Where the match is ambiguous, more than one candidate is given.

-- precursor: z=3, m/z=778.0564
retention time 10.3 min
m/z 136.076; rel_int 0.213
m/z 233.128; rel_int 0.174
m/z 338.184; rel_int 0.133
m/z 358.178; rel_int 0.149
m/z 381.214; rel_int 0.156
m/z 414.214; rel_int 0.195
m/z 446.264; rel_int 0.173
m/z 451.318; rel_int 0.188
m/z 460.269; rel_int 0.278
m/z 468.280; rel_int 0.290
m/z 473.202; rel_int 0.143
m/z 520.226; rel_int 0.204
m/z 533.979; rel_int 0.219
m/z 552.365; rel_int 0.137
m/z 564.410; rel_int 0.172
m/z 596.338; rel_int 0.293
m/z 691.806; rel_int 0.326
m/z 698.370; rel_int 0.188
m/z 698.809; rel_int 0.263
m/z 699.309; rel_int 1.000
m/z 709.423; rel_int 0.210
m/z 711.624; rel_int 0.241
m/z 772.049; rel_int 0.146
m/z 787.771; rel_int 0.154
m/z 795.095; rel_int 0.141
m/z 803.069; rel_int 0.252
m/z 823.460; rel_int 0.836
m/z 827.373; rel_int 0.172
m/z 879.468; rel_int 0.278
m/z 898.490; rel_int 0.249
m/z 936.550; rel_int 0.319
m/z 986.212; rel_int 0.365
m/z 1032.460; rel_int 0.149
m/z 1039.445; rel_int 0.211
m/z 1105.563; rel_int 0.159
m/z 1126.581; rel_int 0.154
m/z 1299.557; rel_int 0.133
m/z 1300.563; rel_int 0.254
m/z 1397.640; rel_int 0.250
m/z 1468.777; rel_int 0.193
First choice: [+304.2071]-YQLNLPPYPDTEC[+57.0215]VYR
Assignment confidence: 99%
Next best: none in contention
Formula: C100[13C]7H159N23[15N]2O31S; Error: -2.4 ppm; Intensity explained: 38%; Backbone bonds with an ion: 9 of 15; From protein: NAD(P)H-hydrate epimerase (NAXE, Q8NCW5); Protein positions: 271-286; Taxon: Homo sapiens; Residues the ladder does not order: P7-Y8, P9-D10, T11-V14, Y15-R16
Fragment annotation:
ion	m/z
b4	823.460
b5	936.550
b2	596.338
b1	468.280
y11^2	698.809
imm(Y)	136.076
y8	1039.445
b3	709.423
y8^2	520.226
y6	827.373
internal-PPY	358.178
parent-18^3	772.049
internal-PYPD	473.202
y10	1299.557
y2	338.184

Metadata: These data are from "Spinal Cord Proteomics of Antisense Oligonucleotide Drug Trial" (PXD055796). Derived from Homo sapiens. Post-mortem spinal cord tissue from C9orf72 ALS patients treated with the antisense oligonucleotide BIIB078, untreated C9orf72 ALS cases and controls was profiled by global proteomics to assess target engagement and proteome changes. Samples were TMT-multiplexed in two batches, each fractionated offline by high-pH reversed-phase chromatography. Sample details: run type: fraction series; material: spinal cord tissue; extract: high-pH reversed-phase peptide fraction; fraction: 87. The sample was digested using trypsin. Measured on Orbitrap Astral (HCD).